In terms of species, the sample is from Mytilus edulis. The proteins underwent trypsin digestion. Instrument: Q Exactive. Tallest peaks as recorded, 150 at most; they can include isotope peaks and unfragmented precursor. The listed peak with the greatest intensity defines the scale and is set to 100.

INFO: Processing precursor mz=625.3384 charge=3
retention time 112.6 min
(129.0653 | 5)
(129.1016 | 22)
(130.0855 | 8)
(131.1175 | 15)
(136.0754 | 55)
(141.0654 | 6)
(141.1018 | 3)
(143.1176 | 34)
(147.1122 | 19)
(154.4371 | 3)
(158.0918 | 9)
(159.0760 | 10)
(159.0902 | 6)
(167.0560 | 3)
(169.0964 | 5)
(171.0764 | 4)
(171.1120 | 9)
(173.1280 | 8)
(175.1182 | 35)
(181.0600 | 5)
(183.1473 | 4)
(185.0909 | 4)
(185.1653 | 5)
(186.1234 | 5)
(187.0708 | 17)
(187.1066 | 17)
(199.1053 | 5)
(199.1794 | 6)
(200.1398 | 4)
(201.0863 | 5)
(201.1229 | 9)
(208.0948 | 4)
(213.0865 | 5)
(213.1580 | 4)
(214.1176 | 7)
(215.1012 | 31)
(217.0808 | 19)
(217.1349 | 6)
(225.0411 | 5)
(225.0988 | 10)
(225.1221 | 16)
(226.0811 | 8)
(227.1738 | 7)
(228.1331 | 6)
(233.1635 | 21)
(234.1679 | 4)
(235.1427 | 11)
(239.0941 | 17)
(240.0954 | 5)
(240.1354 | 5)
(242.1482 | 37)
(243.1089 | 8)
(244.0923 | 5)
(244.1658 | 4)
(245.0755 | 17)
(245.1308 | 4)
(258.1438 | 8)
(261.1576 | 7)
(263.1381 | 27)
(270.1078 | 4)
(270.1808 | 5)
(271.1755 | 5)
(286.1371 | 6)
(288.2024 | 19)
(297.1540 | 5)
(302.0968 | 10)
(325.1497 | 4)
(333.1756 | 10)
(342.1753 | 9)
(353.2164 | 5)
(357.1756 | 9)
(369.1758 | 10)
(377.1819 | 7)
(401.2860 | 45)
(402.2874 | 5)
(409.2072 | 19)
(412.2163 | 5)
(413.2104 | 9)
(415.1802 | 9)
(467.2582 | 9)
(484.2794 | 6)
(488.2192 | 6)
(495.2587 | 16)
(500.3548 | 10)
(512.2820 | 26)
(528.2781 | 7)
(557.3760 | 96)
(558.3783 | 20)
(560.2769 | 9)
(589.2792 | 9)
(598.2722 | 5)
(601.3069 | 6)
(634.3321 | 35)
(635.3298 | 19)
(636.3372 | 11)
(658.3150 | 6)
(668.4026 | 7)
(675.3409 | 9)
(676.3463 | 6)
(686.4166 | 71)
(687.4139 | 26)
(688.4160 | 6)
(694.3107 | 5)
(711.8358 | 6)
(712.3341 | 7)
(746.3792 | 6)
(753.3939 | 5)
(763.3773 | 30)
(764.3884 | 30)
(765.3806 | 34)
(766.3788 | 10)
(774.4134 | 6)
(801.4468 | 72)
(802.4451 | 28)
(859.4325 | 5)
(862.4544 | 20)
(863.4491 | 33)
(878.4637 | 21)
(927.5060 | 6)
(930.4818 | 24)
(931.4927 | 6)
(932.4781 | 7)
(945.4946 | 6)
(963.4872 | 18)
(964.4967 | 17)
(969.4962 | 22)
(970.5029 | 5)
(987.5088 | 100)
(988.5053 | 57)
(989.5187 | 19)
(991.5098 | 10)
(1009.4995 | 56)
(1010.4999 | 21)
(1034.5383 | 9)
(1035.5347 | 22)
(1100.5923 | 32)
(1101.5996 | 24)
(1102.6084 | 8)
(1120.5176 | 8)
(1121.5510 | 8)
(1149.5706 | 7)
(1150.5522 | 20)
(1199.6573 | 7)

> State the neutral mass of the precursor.
1872.993 Da, where the mass equals 3 times (m/z − 1.00728).

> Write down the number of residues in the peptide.
Its length is 17 residues.

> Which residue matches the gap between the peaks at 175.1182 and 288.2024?
gap=113.0842; residue=leucine or isoleucine (L/I); residue mass=113.0841

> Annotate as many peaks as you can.
987.5088 y9+, 557.3760 y5+, 801.4468 y7+, 686.4166 y6+, 988.5053 y9+ isotope, 136.0754 immonium Y, 401.2860 y3+, 242.1482 internal IQ, 175.1182 y1+, 143.1176 a2+, 1100.5923 y10+, 802.4451 y7+ isotope, 263.1381 internal VY, 512.2820 b5+, 687.4139 y6+ isotope, 930.4818 y8+, 1101.5996 y10+ isotope, 969.4962 y9-H2O+, 558.3783 y5+ isotope, 288.2024 y2+, 217.0808 internal ED-CO, 245.0755 internal ED, 187.0708 internal GE, 495.2587 b5-NH3+, 235.1427 internal VY-CO, 302.0968 internal GED, 159.0760 internal GE-CO, 500.3548 y4+, 171.1120 b2+, 342.1753 internal QNV, 413.2104 b4+, 675.3409 b6+, 158.0918 y1-NH3+, 415.1802 internal LGED, 243.1089 internal QN, 1102.6084 y10+ 2nd isotope, 1199.6573 y11+, 227.1738 internal IL, 214.1176 internal NV, 668.4026 y6-H2O+, 377.1819 internal NVY, 199.1794 internal IL-CO, 676.3463 b6+ isotope, 658.3150 b6-NH3+, 774.4134 b7+, 688.4160 y6+ 2nd isotope, 931.4927 y8+ isotope, 286.1371 internal EGV, 271.1755 a3+, 970.5029 y9-H2O+ isotope, 270.1808 internal VLG, 186.1234 internal NV-CO, 402.2874 y3+ isotope, 185.1653 internal VL-CO, 213.1580 internal VL

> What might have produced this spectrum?
GIQNVYVLGEDEGVILR (0.99)

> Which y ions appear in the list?
y1, y2, y3, y4, y5, y6, y7, y8, y9, y10 and y11.

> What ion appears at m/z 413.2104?
The peak at m/z 413.2104 comes from b4+, that is, the first 4 residues (GIQN), charge 1+.

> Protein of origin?
Major vault protein (MEDL_1285, A0A8S3PSE1), residues 347 to 363; number of other genes with the same peptide: 1.